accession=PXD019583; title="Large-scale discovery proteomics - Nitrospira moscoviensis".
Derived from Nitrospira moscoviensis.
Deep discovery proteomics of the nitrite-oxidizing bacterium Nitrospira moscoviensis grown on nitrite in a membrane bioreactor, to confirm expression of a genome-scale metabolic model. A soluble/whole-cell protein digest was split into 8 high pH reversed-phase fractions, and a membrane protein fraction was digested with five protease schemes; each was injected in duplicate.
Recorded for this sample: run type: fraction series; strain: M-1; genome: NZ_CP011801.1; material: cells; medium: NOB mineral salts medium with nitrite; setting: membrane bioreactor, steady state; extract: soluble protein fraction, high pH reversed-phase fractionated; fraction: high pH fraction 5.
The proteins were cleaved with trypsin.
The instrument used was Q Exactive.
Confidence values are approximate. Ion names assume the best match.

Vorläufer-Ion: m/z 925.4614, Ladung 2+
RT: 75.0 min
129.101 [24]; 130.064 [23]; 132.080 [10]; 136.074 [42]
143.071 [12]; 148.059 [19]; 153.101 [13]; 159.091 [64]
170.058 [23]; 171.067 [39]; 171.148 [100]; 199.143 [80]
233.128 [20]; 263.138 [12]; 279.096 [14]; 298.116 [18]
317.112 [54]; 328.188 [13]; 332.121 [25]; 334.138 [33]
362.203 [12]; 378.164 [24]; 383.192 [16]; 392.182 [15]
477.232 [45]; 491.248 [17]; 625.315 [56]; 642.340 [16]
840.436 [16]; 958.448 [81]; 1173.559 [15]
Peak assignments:
136.07  Y immonium
148.06  y1
159.09  W immonium
171.15  a2
199.14  b2
263.14  internal VY
279.10  internal YD
334.14  y2
362.20  b3
378.16  internal VYD
383.19  internal PPST
392.18  internal YDI
477.23  b4
491.25  internal VYDI
625.32  internal PPSTIE
958.45  y8
1173.56  y10
Shortlist:
- VVYDISSKPPSTIEWE - 90%
Chemical formula: C85H128N18O28
Calculated monoisotopic mass: 1848.9145 Da
Mass error: -3.4 ppm
Backbone bonds with an ion: 7 of 15
Protein match: GMP synthase [glutamine-hydrolyzing] (guaA, A0A0K2GB03)
Position in protein: 503-518
Taxon: Nitrospira moscoviensis
Precursor neutral mass: 1848.908 Da